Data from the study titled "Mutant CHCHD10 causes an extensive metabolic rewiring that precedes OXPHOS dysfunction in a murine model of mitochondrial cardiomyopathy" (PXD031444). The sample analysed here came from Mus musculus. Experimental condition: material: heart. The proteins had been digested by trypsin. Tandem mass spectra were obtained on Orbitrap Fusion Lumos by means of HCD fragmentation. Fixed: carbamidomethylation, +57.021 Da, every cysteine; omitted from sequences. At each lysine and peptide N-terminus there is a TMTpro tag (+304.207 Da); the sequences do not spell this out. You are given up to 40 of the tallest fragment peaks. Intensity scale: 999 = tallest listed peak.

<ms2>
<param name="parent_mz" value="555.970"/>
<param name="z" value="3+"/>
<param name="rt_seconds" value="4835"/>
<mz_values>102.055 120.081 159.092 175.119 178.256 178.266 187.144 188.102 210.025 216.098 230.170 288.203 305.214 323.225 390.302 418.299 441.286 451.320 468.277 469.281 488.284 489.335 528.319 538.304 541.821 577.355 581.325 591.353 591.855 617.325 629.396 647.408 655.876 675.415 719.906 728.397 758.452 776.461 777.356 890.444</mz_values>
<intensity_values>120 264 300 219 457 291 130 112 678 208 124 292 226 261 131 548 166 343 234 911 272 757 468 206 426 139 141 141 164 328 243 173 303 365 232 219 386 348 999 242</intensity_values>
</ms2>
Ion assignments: y1 +R at 175.119; y2 +L at 288.203; y4 +AE at 488.284; y5 +E at 617.325; y6 +C at 777.356; y7 +I at 890.444; b1 +L at 418.299; b2 +A at 489.335; b3 +W at 675.415; b4 +T at 776.461; b4-H2O at 758.452; a1 at 390.302; imm E at 102.055; imm W at 159.092; tag ion at 305.214
Leading candidate: LAWTICEAELR (near certain, 99%)
Mods: only the fixed ones
Bonds covered: 9 of 10
Protein: Titin (Ttn, A2ASS6)
Location: 27717-27727
Precursor neutral mass: 1664.888 Da